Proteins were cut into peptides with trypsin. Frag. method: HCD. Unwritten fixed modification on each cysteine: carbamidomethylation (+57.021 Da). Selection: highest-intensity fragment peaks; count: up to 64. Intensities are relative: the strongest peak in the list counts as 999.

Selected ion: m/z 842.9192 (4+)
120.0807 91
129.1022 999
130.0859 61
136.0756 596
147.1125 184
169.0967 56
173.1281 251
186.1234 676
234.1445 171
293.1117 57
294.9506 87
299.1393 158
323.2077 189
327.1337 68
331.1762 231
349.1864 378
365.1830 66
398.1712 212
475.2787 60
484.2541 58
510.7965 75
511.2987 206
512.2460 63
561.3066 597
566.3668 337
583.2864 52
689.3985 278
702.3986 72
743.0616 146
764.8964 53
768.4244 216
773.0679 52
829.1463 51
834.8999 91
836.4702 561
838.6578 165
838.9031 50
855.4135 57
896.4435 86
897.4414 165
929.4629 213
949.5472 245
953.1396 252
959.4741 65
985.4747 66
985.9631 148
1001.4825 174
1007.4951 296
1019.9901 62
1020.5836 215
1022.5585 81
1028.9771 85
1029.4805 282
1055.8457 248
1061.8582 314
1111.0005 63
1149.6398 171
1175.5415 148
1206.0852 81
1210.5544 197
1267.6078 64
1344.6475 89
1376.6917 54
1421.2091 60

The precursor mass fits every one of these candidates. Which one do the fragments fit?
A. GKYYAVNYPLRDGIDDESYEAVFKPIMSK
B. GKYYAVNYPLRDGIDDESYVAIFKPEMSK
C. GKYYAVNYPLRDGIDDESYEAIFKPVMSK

C fits best. The number of matched b and y ions is 22 for A, 17 for B and 25 for C.

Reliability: 0.99
Ions assigned: 129.10 y1-H2O, 186.12 b2, 561.31 y5, 136.08 imm. Y, 836.47 y7, 349.19 b3, 1061.86 y27+++, 1007.50 y26+++, 689.40 y6, 953.14 y25+++, 949.55 y8, 331.18 b3-H2O, 1020.58 y9, 929.46 y24+++, 398.17 internal YYA, 1210.55 b21++, 147.11 y1, 234.14 y2, 1149.64 y10, 838.66 precursor-NH3++++, 299.14 internal YY-CO, 120.08 imm. F, 896.44 y23+++, 1028.98 b18++, 510.80 y9++, 327.13 internal YY, 365.18 y3, 985.47 b17++, 959.47 b8, 512.25 b4, 1019.99 b18-H2O++, 130.09 y1-NH3, 475.28 y8++, 484.25 a4, 293.11 internal YE, 169.10 b2-NH3, 764.90 y13++, 583.29 b5, 838.90 precursor-NH3++++ isotope